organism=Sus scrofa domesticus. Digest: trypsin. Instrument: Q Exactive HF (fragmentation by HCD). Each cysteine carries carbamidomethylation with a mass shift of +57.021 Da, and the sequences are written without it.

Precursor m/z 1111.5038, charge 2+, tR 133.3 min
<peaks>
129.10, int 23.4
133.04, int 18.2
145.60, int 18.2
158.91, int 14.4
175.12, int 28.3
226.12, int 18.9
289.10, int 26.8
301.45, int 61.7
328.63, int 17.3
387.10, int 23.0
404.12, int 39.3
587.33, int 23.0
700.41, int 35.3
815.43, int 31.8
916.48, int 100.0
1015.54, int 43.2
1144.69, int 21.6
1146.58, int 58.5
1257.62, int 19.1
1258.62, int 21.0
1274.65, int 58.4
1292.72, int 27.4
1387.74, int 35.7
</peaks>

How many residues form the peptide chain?
19 residues.

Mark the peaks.
133.04  imm(C(cam))
175.12  y1
289.10  internal CQ
404.12  internal CQD
587.33  y5
700.41  y6
815.43  y7
916.48  y8
1015.54  y9
1146.58  y10
1257.62  y11-NH3
1258.62  y11-NH3 iso1
1274.65  y11
1387.74  y12

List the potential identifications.
GDVCQDCIQMVTDLQNAVR (0.99)

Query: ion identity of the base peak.
At m/z 916.48 the ion is y8, which denotes the last 8 residues (TDLQNAVR), charge 1+.